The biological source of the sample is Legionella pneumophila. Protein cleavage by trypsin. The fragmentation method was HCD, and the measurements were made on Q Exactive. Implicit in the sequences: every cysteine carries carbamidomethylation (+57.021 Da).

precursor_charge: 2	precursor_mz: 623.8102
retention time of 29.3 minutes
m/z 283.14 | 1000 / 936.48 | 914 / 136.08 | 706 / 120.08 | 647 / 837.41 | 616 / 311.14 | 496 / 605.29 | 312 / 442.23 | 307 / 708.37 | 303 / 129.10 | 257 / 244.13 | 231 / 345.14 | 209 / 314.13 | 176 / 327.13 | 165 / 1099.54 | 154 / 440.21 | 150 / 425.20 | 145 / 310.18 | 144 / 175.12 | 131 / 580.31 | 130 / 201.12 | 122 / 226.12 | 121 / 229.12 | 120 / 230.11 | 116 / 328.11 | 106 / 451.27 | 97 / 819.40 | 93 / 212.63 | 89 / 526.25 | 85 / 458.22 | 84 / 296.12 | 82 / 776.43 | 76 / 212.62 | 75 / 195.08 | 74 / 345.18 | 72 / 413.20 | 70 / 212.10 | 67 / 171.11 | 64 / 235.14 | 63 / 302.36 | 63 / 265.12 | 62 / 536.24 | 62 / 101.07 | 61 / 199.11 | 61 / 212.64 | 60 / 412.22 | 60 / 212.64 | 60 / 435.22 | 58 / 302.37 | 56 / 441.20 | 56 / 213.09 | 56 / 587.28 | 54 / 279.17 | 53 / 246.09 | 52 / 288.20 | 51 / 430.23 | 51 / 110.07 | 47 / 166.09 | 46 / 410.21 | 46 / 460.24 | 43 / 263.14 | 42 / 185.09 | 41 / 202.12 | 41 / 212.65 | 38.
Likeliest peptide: FYVEQEYLR 0.99
Formula: C59H83N13O17
Theoretical neutral mass: 1245.6030 Da
Matched intensity: 57%
Residues whose order the peaks leave open: none
Fragment matches:
m/z 283.14 | 1000 a2 / 936.48 | 914 y7 / 136.08 | 706 imm(Y) / 120.08 | 647 imm(F) / 837.41 | 616 y6 / 311.14 | 496 b2 / 605.29 | 312 n/a / 442.23 | 307 n/a / 708.37 | 303 y5 / 129.10 | 257 n/a / 244.13 | 231 n/a / 345.14 | 209 n/a / 314.13 | 176 n/a / 327.13 | 165 n/a / 1099.54 | 154 y8 / 440.21 | 150 n/a / 425.20 | 145 n/a / 310.18 | 144 n/a / 175.12 | 131 y1 / 580.31 | 130 y4 / 201.12 | 122 VE-28 internal / 226.12 | 121 n/a / 229.12 | 120 VE internal / 230.11 | 116 n/a / 328.11 | 106 n/a / 451.27 | 97 y3 / 819.40 | 93 y6-18 / 212.63 | 89 n/a / 526.25 | 85 n/a / 458.22 | 84 n/a / 296.12 | 82 n/a / 776.43 | 76 n/a / 212.62 | 75 n/a / 195.08 | 74 n/a / 345.18 | 72 n/a / 413.20 | 70 n/a / 212.10 | 67 n/a / 171.11 | 64 n/a / 235.14 | 63 YV-28 internal / 302.36 | 63 n/a / 265.12 | 62 n/a / 536.24 | 62 n/a / 101.07 | 61 imm(Q) / 199.11 | 61 n/a / 212.64 | 60 n/a / 412.22 | 60 n/a / 212.64 | 60 n/a / 435.22 | 58 n/a / 302.37 | 56 n/a / 441.20 | 56 n/a / 213.09 | 56 n/a / 587.28 | 54 n/a / 279.17 | 53 n/a / 246.09 | 52 n/a / 288.20 | 51 y2 / 430.23 | 51 n/a / 110.07 | 47 n/a / 166.09 | 46 n/a / 410.21 | 46 b3 / 460.24 | 43 n/a / 263.14 | 42 YV internal / 185.09 | 41 n/a / 202.12 | 41 n/a / 212.65 | 38 n/a.